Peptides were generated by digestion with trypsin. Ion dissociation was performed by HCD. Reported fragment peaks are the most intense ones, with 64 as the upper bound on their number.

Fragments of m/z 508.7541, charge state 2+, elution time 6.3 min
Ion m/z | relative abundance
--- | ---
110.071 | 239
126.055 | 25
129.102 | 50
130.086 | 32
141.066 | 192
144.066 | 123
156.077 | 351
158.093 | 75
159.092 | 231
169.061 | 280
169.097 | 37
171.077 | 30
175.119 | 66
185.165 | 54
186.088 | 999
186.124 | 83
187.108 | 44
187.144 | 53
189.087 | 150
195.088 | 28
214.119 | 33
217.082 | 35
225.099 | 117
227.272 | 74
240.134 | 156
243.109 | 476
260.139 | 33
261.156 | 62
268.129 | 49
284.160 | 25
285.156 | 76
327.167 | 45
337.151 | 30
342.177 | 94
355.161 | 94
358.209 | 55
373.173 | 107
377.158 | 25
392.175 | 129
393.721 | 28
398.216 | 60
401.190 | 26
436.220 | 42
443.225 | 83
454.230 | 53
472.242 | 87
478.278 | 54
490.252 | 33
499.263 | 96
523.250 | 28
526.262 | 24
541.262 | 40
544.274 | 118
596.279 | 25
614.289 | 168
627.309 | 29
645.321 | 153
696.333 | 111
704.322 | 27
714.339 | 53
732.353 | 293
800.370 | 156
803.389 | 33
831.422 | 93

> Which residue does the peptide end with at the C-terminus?
It is histidine (H).

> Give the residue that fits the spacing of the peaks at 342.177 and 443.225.
Gap: 101.048 | Match: threonine (T) | Residue mass: 101.048

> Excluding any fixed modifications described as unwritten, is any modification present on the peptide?
No, none to report.

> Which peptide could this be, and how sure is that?
  ANVSTTTVSH (prob. 99%)

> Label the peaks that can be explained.
y1	156.077
y2	243.109
y3	342.177
y4	443.225
y5	544.274
y6	645.321
y7	732.353
y8	831.422
b2	186.088
b3	285.156
y2-H2O	225.099
y5-H2O	526.262
y6-H2O	627.309
y7-H2O	714.339
b2-NH3	169.061
b3-NH3	268.129
b4-NH3	355.161
a2	158.093
int VS-H2O	169.097
int ST-H2O	171.077
int NV-CO	186.124
int VS	187.108
int ST	189.087
int NV	214.119
imm H	110.071

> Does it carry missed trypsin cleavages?
It has none.

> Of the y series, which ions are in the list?
y1, y2, y3, y4, y5, y6, y7 and y8.